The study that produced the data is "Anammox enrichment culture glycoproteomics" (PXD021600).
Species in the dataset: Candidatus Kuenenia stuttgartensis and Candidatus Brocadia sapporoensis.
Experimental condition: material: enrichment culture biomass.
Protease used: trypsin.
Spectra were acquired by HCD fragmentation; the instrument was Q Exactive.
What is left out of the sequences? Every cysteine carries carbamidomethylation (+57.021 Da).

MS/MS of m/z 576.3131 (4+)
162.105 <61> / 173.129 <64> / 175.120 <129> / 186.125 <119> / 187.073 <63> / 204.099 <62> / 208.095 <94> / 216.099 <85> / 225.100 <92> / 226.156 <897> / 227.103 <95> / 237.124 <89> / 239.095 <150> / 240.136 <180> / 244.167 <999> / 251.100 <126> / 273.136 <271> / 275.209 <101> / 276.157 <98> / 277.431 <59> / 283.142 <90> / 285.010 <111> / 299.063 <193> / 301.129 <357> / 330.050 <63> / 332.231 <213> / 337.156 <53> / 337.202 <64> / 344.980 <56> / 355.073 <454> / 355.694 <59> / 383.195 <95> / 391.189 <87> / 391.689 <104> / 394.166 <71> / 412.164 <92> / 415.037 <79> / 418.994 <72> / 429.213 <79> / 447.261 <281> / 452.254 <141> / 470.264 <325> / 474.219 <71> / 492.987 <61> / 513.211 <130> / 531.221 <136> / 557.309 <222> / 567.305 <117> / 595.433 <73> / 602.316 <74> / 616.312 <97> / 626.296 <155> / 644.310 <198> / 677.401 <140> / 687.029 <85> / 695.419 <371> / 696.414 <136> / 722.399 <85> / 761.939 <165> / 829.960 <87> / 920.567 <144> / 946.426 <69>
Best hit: HYETIHSEKEKPKPKPEPK
Confidence: almost certain
Other candidates: none found
Modified residues: none | Theoretical neutral mass: 2301.2117 Da | Precursor mass error: +5.0 ppm | Explained intensity: 51% | From protein: DUF11 domain-containing protein (KsCSTR_05100, Q1Q073) | Organism: Kuenenia stuttgartiensis | Measured neutral mass: 2301.223 Da
Annotated peaks: 244.17 y2; 226.16 y2-H2O; 695.42 y6; 301.13 b2; 470.26 y4; 273.14 a2; 644.31 b5; 626.30 b5-H2O; 920.57 y8; 452.25 y4-H2O; 677.40 y6-H2O; 531.22 b4; 513.21 b4-H2O; 616.31 a5; 412.16 b3-H2O; 829.96 y14++; 391.19 b6++; 722.40 y18+++; 687.03 b17+++; 394.17 int. YET